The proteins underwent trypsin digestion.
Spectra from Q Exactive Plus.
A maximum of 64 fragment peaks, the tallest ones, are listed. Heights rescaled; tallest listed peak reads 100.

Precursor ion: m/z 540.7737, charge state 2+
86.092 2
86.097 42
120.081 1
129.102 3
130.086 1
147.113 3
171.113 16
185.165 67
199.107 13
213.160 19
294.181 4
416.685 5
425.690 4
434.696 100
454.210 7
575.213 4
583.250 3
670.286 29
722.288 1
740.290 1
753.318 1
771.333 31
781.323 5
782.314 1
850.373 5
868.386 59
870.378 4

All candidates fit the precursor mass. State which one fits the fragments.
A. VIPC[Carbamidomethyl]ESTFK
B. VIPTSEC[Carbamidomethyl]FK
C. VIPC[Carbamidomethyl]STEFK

Answer: B

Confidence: confident
Peak annotations: 86.097 L/I immonium | 120.081 F immonium | 129.102 y1-H2O | 130.086 y1-NH3 | 147.113 y1 | 171.113 int. PT-CO | 185.165 a2 | 199.107 int. PT | 213.160 b2 | 294.181 y2 | 425.690 y7-H2O^2 | 434.696 y7^2 | 454.210 y3 | 575.213 int. PTSEC[Carbamidomethyl] | 583.250 y4 | 670.286 y5 | 753.318 y6-H2O | 771.333 y6 | 850.373 y7-H2O | 868.386 y7